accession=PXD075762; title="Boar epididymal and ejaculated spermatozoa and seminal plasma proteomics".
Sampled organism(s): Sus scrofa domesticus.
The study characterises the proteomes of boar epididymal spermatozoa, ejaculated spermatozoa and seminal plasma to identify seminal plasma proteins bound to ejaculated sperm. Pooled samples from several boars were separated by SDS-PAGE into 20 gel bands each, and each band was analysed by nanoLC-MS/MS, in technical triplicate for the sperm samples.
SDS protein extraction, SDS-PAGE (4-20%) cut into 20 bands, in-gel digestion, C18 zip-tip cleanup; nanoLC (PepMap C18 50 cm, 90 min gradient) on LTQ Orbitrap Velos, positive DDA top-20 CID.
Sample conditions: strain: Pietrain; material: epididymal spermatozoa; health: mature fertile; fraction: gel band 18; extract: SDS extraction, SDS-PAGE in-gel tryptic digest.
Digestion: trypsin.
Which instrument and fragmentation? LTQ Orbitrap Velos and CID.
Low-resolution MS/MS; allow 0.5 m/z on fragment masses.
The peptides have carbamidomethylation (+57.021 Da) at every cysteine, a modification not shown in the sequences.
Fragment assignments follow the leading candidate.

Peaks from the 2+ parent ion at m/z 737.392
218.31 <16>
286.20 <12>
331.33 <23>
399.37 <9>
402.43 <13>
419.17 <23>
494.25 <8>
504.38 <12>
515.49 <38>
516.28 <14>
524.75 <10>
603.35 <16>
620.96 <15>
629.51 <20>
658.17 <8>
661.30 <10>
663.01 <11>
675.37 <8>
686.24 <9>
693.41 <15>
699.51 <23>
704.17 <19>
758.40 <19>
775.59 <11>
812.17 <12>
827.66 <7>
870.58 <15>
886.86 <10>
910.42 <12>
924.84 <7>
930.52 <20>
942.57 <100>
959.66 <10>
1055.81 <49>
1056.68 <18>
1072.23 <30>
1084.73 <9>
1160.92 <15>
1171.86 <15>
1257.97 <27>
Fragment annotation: 218.31 [y2], 331.33 [y3], 402.43 [y4], 515.49 [y5], 699.51 [y7], 942.57 [y9], 1055.81 [y10], 1257.97 [y12], 419.17 [b4], 775.59 [b7], 959.66 [b9], 924.84 [y9-18], 286.20 [b3-18], 758.40 [b7-17], 870.58 [b8-18], 504.38 [a5], 629.51 [y12^2 or b6-17], 1056.68 [y10 13C]
Candidate sequences:
  DTSDINELALALAK	0.99
Modified residues: none | Molecular formula: C63H108N16O24 | Share of listed intensity explained: 61% | Cleavages seen: 8 of 13 | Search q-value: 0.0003 | Precursor neutral mass: 1472.769 Da